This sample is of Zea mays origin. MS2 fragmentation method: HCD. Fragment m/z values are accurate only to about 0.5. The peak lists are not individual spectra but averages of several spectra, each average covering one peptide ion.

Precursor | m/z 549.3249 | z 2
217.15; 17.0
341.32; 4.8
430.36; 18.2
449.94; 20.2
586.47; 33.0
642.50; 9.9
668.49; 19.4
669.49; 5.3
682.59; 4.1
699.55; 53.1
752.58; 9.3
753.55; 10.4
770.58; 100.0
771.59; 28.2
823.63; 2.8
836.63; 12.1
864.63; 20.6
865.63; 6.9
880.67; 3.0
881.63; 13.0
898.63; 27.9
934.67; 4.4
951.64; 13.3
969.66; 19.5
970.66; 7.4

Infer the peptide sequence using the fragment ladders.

A neutral mass of 1096.635 Da follows from the precursor at m/z 549.3249 with charge 2+.

y ions in order from the C-terminus, measured from water plus a proton (19.018):
y ion 430.36: +411.34 = unidentified residues
y ion 586.47: +156.11 = R
y ion 699.55: +113.08 = L/I
y ion 770.58: +71.03 = A
y ion 898.63: +128.05 = K/Q
y ion 969.66: +71.03 = A
The whole peptide (MH+) lies 127.98 above the last y ion, matching tentatively K/Q, or A + G, order unknown

b series, read from the N-terminus, starting from a proton (1.007):
b ion 668.49: +667.48 = unidentified residues
b ion 864.63: +196.14 = tentatively P + V, order unknown
b ion 951.64: +87.01 = S
From the final b ion to the whole peptide (MH+ minus water): 127.99 = K/Q

Putting the steps together: <gap 127.98>A(K/Q)ALR<gap 196.14>S(K/Q). This is not a full sequence. L = Leu or Ile.

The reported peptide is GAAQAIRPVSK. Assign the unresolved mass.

- GA: calculated 128.059, observed 127.98
- PV: calculated 196.121, observed 196.14
The peptide's calculated mass is 1096.635 Da.

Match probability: 0.99
Ion assignments: 430.36 -> y4 | 586.47 -> y5 | 699.55 -> y6 | 770.58 -> y7 | 898.63 -> y8 | 449.94 -> y8 2+ | 969.66 -> y9 | 668.49 -> b7 | 864.63 -> b9 | 951.64 -> b10 | 217.15 -> y2-NH3 | 682.59 -> y6-NH3 | 341.32 -> y6-H2O 2+ | 752.58 -> y7-H2O | 753.55 -> y7-NH3 | 880.67 -> y8-H2O | 881.63 -> y8-NH3 | 934.67 -> b10-NH3 | 836.63 -> a9 | 669.49 -> b7 M+1 | 771.59 -> y7 M+1 | 865.63 -> b9 M+1 | 970.66 -> y9 M+1